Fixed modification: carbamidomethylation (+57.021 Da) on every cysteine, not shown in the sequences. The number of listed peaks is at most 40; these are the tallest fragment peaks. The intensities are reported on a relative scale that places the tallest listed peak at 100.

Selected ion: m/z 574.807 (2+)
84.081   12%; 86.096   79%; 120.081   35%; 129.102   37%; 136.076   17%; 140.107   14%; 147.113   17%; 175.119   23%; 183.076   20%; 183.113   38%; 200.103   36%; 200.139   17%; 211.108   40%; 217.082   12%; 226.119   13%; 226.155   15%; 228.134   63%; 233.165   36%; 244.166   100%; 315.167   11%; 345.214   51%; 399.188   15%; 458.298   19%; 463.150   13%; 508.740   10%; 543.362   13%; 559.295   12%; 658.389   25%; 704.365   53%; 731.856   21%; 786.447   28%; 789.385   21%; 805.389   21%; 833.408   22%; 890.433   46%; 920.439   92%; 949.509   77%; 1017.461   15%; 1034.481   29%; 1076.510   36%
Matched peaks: y1+ 175.119 | y4+ 543.362 | y5+ 658.389 | y6+ 786.447 | y7+ 949.509 | b2+ 200.103 | b2-NH3+ 183.076 | Imm-L/I 86.096 | Imm-Y 136.076
Possible peptides:
#1 AQYQDK(prop)LAR - fairly high, 90%
Modifications: propionylation on K6
Formula: C50H81N15O16
Monoisotopic mass: 1147.5986 Da
Explained intensity: 25%
Observed mass: 1147.599 Da
Residues whose order the peaks leave open: A1-Q2, K6-A8

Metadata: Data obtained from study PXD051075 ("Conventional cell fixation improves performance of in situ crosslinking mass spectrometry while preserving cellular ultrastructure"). Species listed for the study: Escherichia coli and Homo sapiens. Experimental condition: strain: A549; material: cells; treatment: no fixation; dose: 1 mM labeling reagent; time: 30 min labeling; medium: Ham's F-12K with 10% FBS. The enzyme used for digestion was trypsin. The fragmentation method was HCD, and the measurements were made on Orbitrap Eclipse.